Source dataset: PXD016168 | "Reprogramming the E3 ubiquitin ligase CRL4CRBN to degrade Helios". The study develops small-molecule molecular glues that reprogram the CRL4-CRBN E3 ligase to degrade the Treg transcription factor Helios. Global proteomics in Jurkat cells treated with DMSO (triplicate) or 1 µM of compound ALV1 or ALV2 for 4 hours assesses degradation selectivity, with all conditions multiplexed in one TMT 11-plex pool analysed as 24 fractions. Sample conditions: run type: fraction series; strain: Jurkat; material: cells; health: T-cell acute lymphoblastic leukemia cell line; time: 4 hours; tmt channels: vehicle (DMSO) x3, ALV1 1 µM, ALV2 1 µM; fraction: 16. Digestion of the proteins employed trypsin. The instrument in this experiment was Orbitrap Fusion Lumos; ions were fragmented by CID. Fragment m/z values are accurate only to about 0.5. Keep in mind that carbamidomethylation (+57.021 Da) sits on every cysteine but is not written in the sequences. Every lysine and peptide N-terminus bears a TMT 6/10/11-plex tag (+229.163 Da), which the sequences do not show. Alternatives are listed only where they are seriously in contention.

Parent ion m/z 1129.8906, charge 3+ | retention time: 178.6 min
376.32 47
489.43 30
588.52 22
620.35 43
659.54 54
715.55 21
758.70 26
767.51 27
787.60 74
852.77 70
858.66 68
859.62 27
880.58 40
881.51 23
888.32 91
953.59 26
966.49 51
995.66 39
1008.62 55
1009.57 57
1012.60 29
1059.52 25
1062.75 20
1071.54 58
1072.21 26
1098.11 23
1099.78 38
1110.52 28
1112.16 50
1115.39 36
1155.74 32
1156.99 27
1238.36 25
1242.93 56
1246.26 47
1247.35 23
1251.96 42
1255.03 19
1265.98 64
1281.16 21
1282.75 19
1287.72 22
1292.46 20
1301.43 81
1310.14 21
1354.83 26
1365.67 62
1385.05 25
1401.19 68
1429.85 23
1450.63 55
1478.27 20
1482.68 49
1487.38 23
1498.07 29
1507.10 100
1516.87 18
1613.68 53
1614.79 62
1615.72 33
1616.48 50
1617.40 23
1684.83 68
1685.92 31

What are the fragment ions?
y1	376.32
y2	489.43
y3	588.52
y4	659.54
y5	787.60
y6	858.66
y7	995.66
y8	1155.74
y11++	758.70
y13++	852.77
y15++	953.59
y18++	1110.52
y20++	1255.03
y22++	1385.05
b4	620.35
b5	767.51
b6	880.58
b7	1008.62
b9	1282.75
b11	1482.68
b13	1684.83
b20++	1265.98
b21++	1301.43
b24++	1450.63
b25++	1507.10
y6 isotope	859.62
b6 isotope	881.51
b13 isotope	1685.92

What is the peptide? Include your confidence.
1. SVGFFLQCNAESDSTSWSCHAQAVLK (0.99)

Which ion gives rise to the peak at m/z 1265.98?
m/z 1265.98 = b20++; the first 20 residues (SVGFFLQCNAESDSTSWSCH), charge 2+.